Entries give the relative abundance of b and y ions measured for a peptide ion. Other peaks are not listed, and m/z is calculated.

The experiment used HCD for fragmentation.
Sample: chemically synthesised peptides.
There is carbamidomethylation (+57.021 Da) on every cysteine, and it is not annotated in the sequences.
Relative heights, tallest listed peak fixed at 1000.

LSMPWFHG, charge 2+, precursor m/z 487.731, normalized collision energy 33
201.12 : 350 (b2);
213.10 : 740 (y2);
322.15 : 340 (y5^2+);
360.17 : 440 (y3);
387.67 : 40 (y6^2+);
546.25 : 150 (y4);
643.30 : 1000 (y5);
774.34 : 170 (y6);
861.37 : 180 (y7)

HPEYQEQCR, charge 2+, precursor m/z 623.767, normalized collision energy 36
175.12 : 120 (y1);
235.12 : 530 (b2);
328.15 : 60 (b5^2+);
335.15 : 40 (y2);
463.21 : 140 (y3);
555.24 : 150 (y8^2+);
592.25 : 120 (y4);
720.31 : 230 (y5);
883.37 : 840 (y6);
1012.42 : 560 (y7);
1109.47 : 1000 (y8)

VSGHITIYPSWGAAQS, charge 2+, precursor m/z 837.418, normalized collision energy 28
106.05 : 20 (y1);
234.11 : 360 (y2);
305.15 : 130 (y3);
376.18 : 20 (y4);
381.19 : 120 (b4);
433.20 : 90 (y5);
484.76 : 30 (b9^2+);
494.27 : 240 (b5);
528.28 : 40 (b10^2+);
595.32 : 240 (b6);
619.28 : 120 (y6);
621.32 : 40 (b11^2+);
649.83 : 300 (b12^2+);
685.35 : 180 (b13^2+);
706.32 : 20 (y7);
708.40 : 560 (b7);
720.87 : 50 (b14^2+);
784.90 : 30 (b15^2+);
803.37 : 450 (y8);
871.47 : 1000 (b8);
966.43 : 210 (y9);
968.52 : 40 (b9);
1055.55 : 150 (b10);
1241.63 : 110 (b11);
1298.65 : 100 (b12);
1369.69 : 170 (b13);
1440.73 : 190 (b14)

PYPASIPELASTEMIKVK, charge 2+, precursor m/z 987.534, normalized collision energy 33
147.11 : 80 (y1);
246.18 : 30 (y2);
261.12 : 260 (b2);
358.18 : 40 (b3);
374.28 : 60 (y3);
429.21 : 100 (b4);
487.36 : 20 (y4);
516.25 : 90 (b5);
618.40 : 40 (y5);
629.33 : 60 (b6);
673.37 : 90 (y12^2+);
726.38 : 70 (b7);
729.92 : 20 (y13^2+);
747.44 : 30 (y6);
773.43 : 20 (y14^2+);
857.48 : 140 (y16^2+);
935.52 : 70 (y8);
1006.56 : 80 (y9);
1119.64 : 50 (y10);
1248.69 : 20 (y11);
1345.74 : 1000 (y12);
1458.82 : 40 (y13);
1487.71 : 20 (b14);
1545.86 : 70 (y14);
1616.89 : 30 (y15);
1713.95 : 90 (y16)

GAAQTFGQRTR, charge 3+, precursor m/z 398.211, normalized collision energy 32
129.07 : 310 (b2);
175.12 : 120 (y1);
200.10 : 210 (b3);
276.17 : 50 (y2);
309.18 : 120 (y5^2+);
382.71 : 240 (y6^2+);
433.24 : 790 (y7^2+);
497.26 : 550 (y8^2+);
532.78 : 1000 (y9^2+);
617.35 : 40 (y5);
764.42 : 30 (y6);
865.46 : 30 (y7)

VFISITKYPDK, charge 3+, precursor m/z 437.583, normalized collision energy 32
147.11 : 360 (y1);
247.14 : 280 (b2);
262.14 : 140 (y2);
325.68 : 20 (y5^2+);
359.19 : 800 (y3);
376.20 : 100 (y6^2+);
432.74 : 130 (y7^2+);
476.26 : 460 (y8^2+);
522.26 : 550 (y4);
532.80 : 190 (y9^2+);
606.34 : 70 (y10^2+);
650.35 : 230 (y5);
751.40 : 700 (y6);
864.48 : 330 (y7);
951.51 : 1000 (y8);
1064.60 : 30 (y9)

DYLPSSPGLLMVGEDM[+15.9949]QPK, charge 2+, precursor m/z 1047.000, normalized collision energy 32
147.11 : 60 (y1);
244.17 : 400 (y2);
279.10 : 1000 (b2);
372.22 : 50 (y3);
392.18 : 190 (b3);
489.23 : 30 (b4);
519.26 : 260 (y4);
634.29 : 110 (y5);
663.30 : 30 (b6);
715.85 : 360 (y13^2+);
759.37 : 100 (y14^2+);
763.33 : 90 (y6);
820.35 : 800 (y7);
851.41 : 300 (y16^2+);
907.95 : 50 (y17^2+);
919.42 : 530 (y8);
930.46 : 40 (b9);
1050.46 : 550 (y9);
1163.54 : 380 (y10);
1276.63 : 40 (y11);
1333.65 : 100 (y12);
1430.70 : 700 (y13);
1517.73 : 90 (y14);
1604.77 : 60 (y15);
1701.82 : 210 (y16)

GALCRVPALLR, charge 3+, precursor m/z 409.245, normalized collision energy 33
129.07 : 150 (b2);
175.12 : 330 (y1);
242.15 : 30 (b3);
279.64 : 20 (b5^2+);
285.19 : 110 (y5^2+);
288.20 : 100 (y2);
401.29 : 160 (y3);
412.78 : 110 (y7^2+);
472.32 : 240 (y4);
492.79 : 1000 (y8^2+);
549.33 : 940 (y9^2+);
558.28 : 190 (b5);
569.38 : 840 (y5);
584.85 : 20 (y10^2+);
657.35 : 30 (b6);
668.45 : 100 (y6)

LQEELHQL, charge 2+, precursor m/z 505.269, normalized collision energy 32
132.10 : 60 (y1);
242.15 : 900 (b2);
260.16 : 180 (y2);
371.19 : 80 (b3);
375.69 : 10 (b6^2+);
397.22 : 850 (y3);
439.72 : 400 (b7^2+);
448.73 : 50 (y7^2+);
500.24 : 60 (b4);
510.30 : 260 (y4);
613.32 : 10 (b5);
639.35 : 250 (y5);
750.38 : 340 (b6);
768.39 : 1000 (y6);
878.44 : 130 (b7);
896.45 : 160 (y7)

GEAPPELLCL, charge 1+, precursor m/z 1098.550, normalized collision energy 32
187.07 : 50 (b2);
258.11 : 80 (b3);
292.13 : 100 (y2);
355.16 : 40 (b4);
405.22 : 20 (y3);
452.21 : 10 (b5);
518.30 : 10 (y4);
581.26 : 30 (b6);
694.34 : 210 (b7);
744.40 : 110 (y6);
807.42 : 160 (b8);
841.45 : 1000 (y7);
912.49 : 30 (y8);
967.46 : 40 (b9)

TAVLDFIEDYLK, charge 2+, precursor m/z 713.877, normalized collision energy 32
147.11 : 60 (y1);
173.09 : 1000 (b2);
260.20 : 60 (y2);
272.16 : 550 (b3);
385.24 : 30 (b4);
423.26 : 130 (y3);
500.27 : 20 (b5);
538.29 : 110 (y4);
667.33 : 120 (y5);
780.41 : 100 (y6);
927.48 : 140 (y7);
1042.51 : 300 (y8);
1155.59 : 250 (y9);
1254.66 : 80 (y10)

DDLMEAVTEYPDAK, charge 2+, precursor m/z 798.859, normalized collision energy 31
147.11 : 50 (y1);
218.15 : 240 (y2);
231.06 : 200 (b2);
333.18 : 60 (y3);
344.15 : 720 (b3);
430.23 : 1000 (y4);
475.19 : 110 (b4);
593.29 : 480 (y5);
604.23 : 100 (b5);
675.27 : 130 (b6);
722.34 : 160 (y6);
774.33 : 30 (b7);
823.38 : 680 (y7);
922.45 : 400 (y8);
993.49 : 510 (y9);
1122.53 : 490 (y10);
1253.57 : 170 (y11)

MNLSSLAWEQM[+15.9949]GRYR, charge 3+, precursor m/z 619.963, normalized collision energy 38
175.12 : 247 (y1);
246.09 : 1000 (b2);
338.18 : 123 (y2);
413.70 : 41 (y6^2+);
478.22 : 41 (y7^2+);
551.30 : 68 (y4);
571.26 : 110 (y8^2+);
606.78 : 123 (y9^2+);
663.32 : 82 (y10^2+);
698.34 : 27 (y5);
706.84 : 137 (y11^2+);
750.36 : 260 (y12^2+);
806.90 : 96 (y13^2+);
863.92 : 55 (y14^2+)